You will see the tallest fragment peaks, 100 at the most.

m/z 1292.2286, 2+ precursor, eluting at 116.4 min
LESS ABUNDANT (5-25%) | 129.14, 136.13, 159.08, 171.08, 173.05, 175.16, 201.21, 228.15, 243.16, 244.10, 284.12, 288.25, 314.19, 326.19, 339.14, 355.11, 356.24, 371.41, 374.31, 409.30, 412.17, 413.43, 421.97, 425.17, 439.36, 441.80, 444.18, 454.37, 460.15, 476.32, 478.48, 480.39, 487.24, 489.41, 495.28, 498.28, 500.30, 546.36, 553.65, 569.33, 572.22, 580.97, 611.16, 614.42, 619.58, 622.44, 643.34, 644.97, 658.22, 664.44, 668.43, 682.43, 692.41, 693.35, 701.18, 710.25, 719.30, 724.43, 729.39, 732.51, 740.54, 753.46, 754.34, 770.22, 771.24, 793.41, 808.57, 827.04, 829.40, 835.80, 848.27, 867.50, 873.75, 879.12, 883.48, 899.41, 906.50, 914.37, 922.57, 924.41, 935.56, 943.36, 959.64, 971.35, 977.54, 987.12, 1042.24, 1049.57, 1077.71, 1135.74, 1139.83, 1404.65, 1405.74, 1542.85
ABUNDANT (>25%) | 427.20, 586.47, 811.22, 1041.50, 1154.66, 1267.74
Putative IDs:
#1 SLLPTLDAIAALHLLPENDVAQLR 0.99
Modifications: none | Mass error: -0.2 ppm | Matched intensity: 34% | Bonds covered: 13 of 23 | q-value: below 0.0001 | Residues the ladder does not order: S1-L2, P4-D7, A10-L12, P16-D19, A21-Q22
Annotation:
a2: 173.05
y1: 175.16
b2: 201.21
y2: 288.25
b3: 314.19
y4: 487.24
y5-NH3: 569.33
y5: 586.47
b7: 740.54
b8-H2O: 793.41
b8: 811.22
b9-H2O: 906.50
y17^2: 922.57
b9: 924.41
b10-H2O: 977.54
y9: 1041.50
y21^2: 1135.74
y10: 1154.66
y11: 1267.74
y12: 1404.65
y12 isotope: 1405.74
b15: 1542.85

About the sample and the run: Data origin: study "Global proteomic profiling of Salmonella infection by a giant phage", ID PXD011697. Conditions of this sample: organism: Salmonella enterica serovar Typhimurium; material: cells; medium: M9CA medium with glucose. Proteins were subjected to digestion with trypsin. The instrument in this experiment was Orbitrap Fusion Lumos. Fragment m/z values are accurate only to about 0.5.